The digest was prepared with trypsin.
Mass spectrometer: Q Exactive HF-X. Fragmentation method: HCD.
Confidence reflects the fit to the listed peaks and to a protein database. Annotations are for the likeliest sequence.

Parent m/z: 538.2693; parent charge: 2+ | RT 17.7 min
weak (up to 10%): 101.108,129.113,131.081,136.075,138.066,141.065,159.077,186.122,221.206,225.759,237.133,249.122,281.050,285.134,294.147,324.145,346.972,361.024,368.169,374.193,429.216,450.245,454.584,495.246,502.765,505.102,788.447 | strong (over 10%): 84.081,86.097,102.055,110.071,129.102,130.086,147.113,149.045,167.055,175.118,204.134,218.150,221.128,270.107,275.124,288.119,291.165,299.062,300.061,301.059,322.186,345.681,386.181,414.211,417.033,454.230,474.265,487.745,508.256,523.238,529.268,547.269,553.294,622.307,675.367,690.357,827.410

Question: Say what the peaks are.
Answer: {"y1 +K": 147.113, "y2 +G": 204.134, "y3 +S": 291.165, "y4 +Y": 454.230, "y5 +V": 553.294, "y6 +H": 690.357, "y6 2+": 345.681, "y7 +H": 827.410, "y7 2+": 414.211, "y8 2+ +F": 487.745, "b2 +TF": 249.122, "b3 +H": 386.181, "b4 +H": 523.238, "b5 +V": 622.307, "y1-H2O": 129.102, "y1-NH3": 130.086, "y2-H2O": 186.122, "b3-H2O": 368.169, "a2": 221.128, "a4": 495.246, "p-H2O 2+": 529.268, "int. HV": 237.133, "int. HH": 275.124, "int. FH": 285.134, "int. HHV": 374.193, "immonium K-NH3": 84.081, "immonium K": 101.108, "immonium H": 110.071, "immonium Y": 136.075}

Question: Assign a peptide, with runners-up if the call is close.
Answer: TFHHVYSGK
Confidence: 99%
Apparently also in the isolation window: ASEIKEAEAK (2+, m/z 538.29): b2 159.077, y2 218.150, b3 288.119, y5 547.269, y6 675.367, y7 788.447